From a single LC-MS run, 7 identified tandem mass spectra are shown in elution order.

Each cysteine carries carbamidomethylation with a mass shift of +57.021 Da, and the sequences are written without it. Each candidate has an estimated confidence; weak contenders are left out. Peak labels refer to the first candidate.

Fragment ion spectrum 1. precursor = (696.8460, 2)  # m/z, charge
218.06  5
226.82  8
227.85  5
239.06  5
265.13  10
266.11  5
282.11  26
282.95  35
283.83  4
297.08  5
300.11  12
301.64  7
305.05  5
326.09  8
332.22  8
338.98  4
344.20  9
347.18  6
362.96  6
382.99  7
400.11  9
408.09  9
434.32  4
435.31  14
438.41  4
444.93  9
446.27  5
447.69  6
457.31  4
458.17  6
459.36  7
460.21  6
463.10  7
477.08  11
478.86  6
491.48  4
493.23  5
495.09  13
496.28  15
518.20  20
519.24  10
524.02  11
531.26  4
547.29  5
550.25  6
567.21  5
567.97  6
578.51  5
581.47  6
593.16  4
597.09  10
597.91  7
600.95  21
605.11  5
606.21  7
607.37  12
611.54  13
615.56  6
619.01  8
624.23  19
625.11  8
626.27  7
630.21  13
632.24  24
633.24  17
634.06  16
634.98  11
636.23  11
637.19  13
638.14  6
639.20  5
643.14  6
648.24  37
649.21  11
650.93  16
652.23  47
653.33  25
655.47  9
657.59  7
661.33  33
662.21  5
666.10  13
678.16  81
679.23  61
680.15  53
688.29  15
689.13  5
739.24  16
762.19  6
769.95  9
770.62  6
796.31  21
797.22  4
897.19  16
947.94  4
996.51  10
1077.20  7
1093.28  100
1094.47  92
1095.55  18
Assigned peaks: 218.06 is y2; 282.11 is b3-H2O; 300.11 is b3; 332.22 is y3; 495.09 is y4; 496.28 is b5; 606.21 is y5-H2O; 624.23 is y5; 625.11 is y5+i; 636.23 is b7-H2O; 637.19 is b7-NH3; 638.14 is b7-NH3+i; 739.24 is y6; 796.31 is y7; 797.22 is y7+i; 897.19 is y8; 996.51 is y9; 1093.28 is y10
Top candidate: NGKPVTGDEYNAK
Conf.: 99%
Other contenders: none in contention
Calculated mass: 1391.6681 Da
Neutral mass: 1391.677 Da

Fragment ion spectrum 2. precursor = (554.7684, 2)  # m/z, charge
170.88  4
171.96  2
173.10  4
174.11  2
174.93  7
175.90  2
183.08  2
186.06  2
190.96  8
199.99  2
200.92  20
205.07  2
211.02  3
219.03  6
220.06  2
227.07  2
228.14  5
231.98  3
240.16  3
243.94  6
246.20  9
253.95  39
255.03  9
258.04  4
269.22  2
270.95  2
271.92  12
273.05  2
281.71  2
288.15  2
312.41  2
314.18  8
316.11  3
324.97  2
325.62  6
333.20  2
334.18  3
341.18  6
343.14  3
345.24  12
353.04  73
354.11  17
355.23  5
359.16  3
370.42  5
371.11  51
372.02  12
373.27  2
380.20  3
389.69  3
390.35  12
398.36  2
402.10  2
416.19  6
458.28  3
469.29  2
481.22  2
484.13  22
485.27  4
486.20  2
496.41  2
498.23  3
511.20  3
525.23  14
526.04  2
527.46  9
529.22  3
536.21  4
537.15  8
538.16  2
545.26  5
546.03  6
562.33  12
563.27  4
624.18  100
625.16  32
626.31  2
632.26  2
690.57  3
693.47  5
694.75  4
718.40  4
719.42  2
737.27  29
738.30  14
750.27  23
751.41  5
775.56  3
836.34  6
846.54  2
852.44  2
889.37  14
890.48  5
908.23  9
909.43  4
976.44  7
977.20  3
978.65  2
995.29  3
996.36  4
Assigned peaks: 173.10 is a2; 174.93 is y1; 200.92 is b2; 240.16 is b3-H2O; 258.04 is b3; 288.15 is y2; 341.18 is b4-H2O; 359.16 is b4; 416.19 is b5; 529.22 is b6-H2O; 562.33 is y4; 563.27 is y4+i; 750.27 is y6; 751.41 is y6+i; 908.23 is y8; 995.29 is y9
Top candidate: ISGTGMCNIR
Conf.: 90%
Other contenders: none in contention
Calculated mass: 1107.5165 Da
Neutral mass: 1107.522 Da

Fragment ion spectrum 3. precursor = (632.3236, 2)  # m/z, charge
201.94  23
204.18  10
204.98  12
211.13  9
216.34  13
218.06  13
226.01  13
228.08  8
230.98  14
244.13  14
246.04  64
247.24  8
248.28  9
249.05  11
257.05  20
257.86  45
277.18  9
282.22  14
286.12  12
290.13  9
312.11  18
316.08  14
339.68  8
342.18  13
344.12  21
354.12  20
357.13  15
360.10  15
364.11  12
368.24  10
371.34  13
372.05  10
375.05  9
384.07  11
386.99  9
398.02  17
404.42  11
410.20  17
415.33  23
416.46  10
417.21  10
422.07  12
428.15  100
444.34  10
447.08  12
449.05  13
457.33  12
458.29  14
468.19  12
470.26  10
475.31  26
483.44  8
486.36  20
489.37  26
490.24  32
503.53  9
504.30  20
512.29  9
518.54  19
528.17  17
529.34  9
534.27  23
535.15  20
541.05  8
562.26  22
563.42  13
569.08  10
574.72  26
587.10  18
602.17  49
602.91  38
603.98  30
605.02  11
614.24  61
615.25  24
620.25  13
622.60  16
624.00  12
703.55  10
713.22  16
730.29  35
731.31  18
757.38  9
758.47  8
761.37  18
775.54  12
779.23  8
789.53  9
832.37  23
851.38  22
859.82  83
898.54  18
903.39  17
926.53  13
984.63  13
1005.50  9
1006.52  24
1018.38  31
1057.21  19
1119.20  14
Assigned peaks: 228.08 is y2-H2O; 246.04 is y2; 257.86 is b3; 375.05 is y3; 386.99 is b4-H2O; 534.27 is b5; 602.17 is y5; 730.29 is y6; 731.31 is y6+i; 757.38 is b7-H2O; 1006.52 is y8; 1018.38 is b9
Top candidate: DAAFEKINEAR
Conf.: 99%
Other contenders: none in contention
Calculated mass: 1262.6255 Da
Neutral mass: 1262.633 Da

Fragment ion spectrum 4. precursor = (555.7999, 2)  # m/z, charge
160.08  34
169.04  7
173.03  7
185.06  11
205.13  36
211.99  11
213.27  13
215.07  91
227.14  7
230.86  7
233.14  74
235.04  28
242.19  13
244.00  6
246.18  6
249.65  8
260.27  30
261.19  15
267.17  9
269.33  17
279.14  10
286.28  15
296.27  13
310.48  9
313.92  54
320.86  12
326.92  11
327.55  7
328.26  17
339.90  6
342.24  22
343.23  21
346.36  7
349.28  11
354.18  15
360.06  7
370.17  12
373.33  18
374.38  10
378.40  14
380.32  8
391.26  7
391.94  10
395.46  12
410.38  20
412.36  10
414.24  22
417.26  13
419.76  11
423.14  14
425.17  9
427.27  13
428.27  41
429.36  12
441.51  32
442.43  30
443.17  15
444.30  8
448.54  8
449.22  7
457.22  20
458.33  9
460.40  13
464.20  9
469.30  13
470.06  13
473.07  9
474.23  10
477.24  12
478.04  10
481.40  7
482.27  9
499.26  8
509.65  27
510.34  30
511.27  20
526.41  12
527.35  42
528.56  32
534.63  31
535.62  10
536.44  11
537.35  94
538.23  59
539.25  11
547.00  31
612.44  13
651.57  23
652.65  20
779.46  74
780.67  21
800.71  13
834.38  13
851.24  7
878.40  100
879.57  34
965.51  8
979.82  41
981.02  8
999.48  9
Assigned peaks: 205.13 is a2; 215.07 is b2-H2O; 233.14 is b2; 242.19 is y2-H2O; 260.27 is y2; 373.33 is y3; 443.17 is b4-NH3; 460.40 is b4; 481.40 is y8-H2O²⁺; 536.44 is y4; 547.00 is precursor-H2O²⁺; 651.57 is y5; 779.46 is y6; 834.38 is b7-NH3; 878.40 is y7; 879.57 is y7+i; 979.82 is y8
Top candidate: MTVQDYLLK
Conf.: 99%
Other contenders: none in contention
Calculated mass: 1109.5791 Da
Neutral mass: 1109.585 Da

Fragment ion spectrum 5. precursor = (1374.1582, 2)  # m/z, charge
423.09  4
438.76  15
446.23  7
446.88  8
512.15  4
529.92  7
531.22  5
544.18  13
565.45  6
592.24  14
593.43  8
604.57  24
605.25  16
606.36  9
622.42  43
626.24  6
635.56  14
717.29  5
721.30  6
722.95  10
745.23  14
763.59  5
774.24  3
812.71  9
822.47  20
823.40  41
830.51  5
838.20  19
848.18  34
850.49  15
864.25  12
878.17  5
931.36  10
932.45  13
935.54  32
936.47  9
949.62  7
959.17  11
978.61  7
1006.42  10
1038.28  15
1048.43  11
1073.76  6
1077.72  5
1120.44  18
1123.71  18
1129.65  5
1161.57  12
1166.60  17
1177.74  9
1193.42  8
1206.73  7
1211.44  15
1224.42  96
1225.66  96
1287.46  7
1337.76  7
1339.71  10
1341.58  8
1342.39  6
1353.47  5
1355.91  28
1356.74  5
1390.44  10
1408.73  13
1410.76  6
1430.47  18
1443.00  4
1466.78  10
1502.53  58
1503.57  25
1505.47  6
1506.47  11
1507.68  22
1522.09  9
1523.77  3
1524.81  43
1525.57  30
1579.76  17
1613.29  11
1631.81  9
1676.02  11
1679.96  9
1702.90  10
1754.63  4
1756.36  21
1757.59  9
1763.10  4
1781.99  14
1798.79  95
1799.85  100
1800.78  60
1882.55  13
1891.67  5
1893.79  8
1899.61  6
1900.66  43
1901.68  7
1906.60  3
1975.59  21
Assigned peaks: 605.25 is y6-NH3; 622.42 is y6; 717.29 is b6; 721.30 is y7; 822.47 is y8; 848.18 is b7; 931.36 is b8-H2O; 932.45 is b8-NH3; 935.54 is y9; 936.47 is y9+i; 1120.44 is y11-NH3; 1224.42 is y12; 1339.71 is y13; 1390.44 is b12-H2O; 1408.73 is b12; 1502.53 is y14; 1503.57 is y14+i; 1505.47 is b13-H2O; 1506.47 is b13-NH3; 1523.77 is b13; 1798.79 is y17; 1799.85 is y17+i
Top candidate: (pyro)-QFVACQMTPAKYDSTTLTVGAGDFR
Conf.: 99%
Other contenders: none in contention
Calculated mass: 2746.2731 Da
Neutral mass: 2746.302 Da

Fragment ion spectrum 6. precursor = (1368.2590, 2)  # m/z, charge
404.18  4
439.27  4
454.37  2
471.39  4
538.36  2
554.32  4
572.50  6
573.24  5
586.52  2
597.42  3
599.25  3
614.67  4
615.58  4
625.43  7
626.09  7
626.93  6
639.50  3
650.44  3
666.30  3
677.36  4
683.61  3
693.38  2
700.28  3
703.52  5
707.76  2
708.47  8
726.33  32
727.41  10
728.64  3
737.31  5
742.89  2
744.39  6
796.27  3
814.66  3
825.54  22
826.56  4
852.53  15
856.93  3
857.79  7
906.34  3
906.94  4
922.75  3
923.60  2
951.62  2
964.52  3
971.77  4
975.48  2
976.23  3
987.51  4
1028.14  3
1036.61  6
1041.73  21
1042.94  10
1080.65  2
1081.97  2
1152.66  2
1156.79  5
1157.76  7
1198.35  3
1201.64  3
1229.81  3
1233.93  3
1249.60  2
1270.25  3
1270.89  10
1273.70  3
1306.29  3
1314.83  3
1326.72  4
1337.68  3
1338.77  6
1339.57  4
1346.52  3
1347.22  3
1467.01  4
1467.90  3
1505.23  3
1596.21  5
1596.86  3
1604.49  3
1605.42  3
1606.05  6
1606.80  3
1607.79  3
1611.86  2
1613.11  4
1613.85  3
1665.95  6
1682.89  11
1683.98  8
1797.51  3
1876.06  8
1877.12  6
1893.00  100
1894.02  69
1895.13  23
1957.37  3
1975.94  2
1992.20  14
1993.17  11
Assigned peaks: 471.39 is b4; 554.32 is b5-H2O; 572.50 is b5; 625.43 is b6-H2O; 726.33 is b7-H2O; 727.41 is b7-H2O+i; 825.54 is b8-H2O; 826.56 is b8-H2O+i; 1041.73 is y9; 1156.79 is y10; 1338.77 is y12-NH3; 1611.86 is y14; 1665.95 is y15-NH3; 1682.89 is y15; 1683.98 is y15+i; 1876.06 is y17-NH3; 1877.12 is y17-NH3+i; 1893.00 is y17; 1894.02 is y17+i; 1992.20 is y18 or b19
Top candidate: (ac)-SVIETATVPLAQQQADALLNVKDLR
Conf.: 90%
Other contenders: none in contention
Calculated mass: 2734.4865 Da
Neutral mass: 2734.503 Da

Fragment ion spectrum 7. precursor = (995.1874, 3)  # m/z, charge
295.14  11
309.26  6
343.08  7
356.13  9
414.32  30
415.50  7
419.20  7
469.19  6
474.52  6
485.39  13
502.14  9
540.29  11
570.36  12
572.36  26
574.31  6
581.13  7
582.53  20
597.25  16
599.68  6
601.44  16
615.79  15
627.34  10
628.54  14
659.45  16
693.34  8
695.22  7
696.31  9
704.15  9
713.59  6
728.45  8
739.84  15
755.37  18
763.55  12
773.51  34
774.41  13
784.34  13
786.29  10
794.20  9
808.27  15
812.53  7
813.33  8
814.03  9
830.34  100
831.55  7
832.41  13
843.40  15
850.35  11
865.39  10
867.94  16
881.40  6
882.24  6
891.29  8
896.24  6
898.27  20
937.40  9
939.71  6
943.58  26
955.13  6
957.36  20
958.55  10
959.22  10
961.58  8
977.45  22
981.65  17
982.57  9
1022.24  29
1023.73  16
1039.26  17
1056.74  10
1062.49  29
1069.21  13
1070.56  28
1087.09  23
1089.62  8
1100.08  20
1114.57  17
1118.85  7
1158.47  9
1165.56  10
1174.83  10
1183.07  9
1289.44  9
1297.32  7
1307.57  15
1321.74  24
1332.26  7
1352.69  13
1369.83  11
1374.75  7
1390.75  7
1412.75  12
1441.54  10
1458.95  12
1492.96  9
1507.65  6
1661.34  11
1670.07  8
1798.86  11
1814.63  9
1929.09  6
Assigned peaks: 414.32 is y4; 415.50 is y4+i; 485.39 is y5; 572.36 is y6; 601.44 is b5; 659.45 is y7; 763.55 is y15²⁺; 773.51 is y8; 774.41 is y8+i; 812.53 is y9-H2O; 830.34 is y9; 843.40 is b7; 943.58 is y10; 1056.74 is y11; 1118.85 is y22-H2O²⁺; 1458.95 is b13; 1670.07 is b15; 1798.86 is b16
Top candidate: ISTWLELMKADGINPEELLGNSSAAAPR
Conf.: 99%
Other contenders: none in contention
Calculated mass: 2982.5121 Da
Neutral mass: 2982.540 Da

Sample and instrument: Material from Escherichia coli was analysed. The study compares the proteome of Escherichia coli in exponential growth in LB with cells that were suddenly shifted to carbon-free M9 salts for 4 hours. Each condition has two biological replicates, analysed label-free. Conditions of this sample: material: cells. Digestion: trypsin. Note that the data were acquired on LTQ Orbitrap Elite with CID fragmentation. Low-resolution MS/MS; allow 0.5 m/z on fragment masses.